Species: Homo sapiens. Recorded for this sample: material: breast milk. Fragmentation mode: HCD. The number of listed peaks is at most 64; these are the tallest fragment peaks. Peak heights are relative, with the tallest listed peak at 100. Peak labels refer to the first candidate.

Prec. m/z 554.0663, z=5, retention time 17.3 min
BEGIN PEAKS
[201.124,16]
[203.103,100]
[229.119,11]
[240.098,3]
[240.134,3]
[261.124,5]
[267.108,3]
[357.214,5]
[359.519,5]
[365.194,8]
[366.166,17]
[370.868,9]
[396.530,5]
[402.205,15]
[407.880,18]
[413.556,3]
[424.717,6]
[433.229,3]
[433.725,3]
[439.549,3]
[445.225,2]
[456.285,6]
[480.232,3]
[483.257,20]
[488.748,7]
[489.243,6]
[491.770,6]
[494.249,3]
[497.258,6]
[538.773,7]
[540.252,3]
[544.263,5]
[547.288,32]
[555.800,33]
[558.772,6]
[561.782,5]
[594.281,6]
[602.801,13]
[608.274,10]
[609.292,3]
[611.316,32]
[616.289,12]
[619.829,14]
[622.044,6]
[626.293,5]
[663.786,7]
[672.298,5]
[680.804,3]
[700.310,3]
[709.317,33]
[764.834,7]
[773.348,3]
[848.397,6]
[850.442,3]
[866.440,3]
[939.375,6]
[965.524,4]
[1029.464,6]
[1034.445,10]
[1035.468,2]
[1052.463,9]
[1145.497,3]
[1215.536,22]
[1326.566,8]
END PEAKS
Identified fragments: 203.103: y2 +PS, 366.166: y3 +Y, 850.442: y7, 494.249: y8++ +H, 558.772: y9++ +E, 616.289: y10++ +D, 680.804: y11++ +E, 709.317: y12++ +G, 773.348: y13++ +Q, 229.119: b2 +VE, 357.214: b3 +K, 456.285: b4 +V, 483.257: b8++, 547.288: b9++ +Q, 365.194: b9+++, 611.316: b10++ +Q, 407.880: b10+++, 672.298: y11-NH3++, 700.310: y12-H2O++, 764.834: y13-NH3++, 538.773: b9-NH3++, 602.801: b10-NH3++, 201.124: a2, 261.124: YP internal, 267.108: HE internal
Putative peptide: VEKVKHEDQQQGEDEHQDKIYPS
Estimated confidence: 99%
PTMs: none
Molecular formula: C117H180N34O44
Precursor error: +2.1 ppm
Intensity explained: 59%
Order not shown by the fragments: V1-E2, K5-D8, Q17-I20, P22-S23